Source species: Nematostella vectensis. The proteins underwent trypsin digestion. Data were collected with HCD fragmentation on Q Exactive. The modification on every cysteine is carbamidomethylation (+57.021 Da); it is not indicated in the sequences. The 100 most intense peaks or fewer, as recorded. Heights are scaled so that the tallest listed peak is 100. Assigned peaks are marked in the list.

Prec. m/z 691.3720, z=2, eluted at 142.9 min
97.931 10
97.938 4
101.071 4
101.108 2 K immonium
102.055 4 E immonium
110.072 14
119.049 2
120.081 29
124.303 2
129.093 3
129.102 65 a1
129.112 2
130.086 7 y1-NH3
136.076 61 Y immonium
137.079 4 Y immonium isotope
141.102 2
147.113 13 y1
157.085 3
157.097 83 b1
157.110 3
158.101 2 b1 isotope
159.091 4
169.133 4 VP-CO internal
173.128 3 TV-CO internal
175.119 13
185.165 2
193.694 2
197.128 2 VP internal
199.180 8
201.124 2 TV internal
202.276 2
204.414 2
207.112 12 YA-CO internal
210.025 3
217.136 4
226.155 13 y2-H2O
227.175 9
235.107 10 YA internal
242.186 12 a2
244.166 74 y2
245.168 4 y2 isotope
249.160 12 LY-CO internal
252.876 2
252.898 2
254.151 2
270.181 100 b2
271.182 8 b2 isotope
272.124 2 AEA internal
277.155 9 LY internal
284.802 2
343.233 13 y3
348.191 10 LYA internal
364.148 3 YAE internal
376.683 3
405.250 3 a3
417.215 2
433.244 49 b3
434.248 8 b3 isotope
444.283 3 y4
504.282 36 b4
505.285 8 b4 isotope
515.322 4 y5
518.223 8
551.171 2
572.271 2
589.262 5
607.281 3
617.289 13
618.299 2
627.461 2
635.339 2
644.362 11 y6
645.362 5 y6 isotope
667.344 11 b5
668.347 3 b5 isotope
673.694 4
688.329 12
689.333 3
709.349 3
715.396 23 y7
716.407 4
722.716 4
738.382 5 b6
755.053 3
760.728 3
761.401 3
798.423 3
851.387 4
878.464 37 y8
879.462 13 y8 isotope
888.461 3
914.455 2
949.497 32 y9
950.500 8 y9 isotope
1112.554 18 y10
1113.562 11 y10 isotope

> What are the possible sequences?
(carb)-LLYAYAEATVPK - 0.90

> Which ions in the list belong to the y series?
y1, y2, y3, y4, y5, y6, y7, y8, y9 and y10.

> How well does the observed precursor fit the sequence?
The theoretical m/z is 691.3717, which gives an error of +0.4 ppm.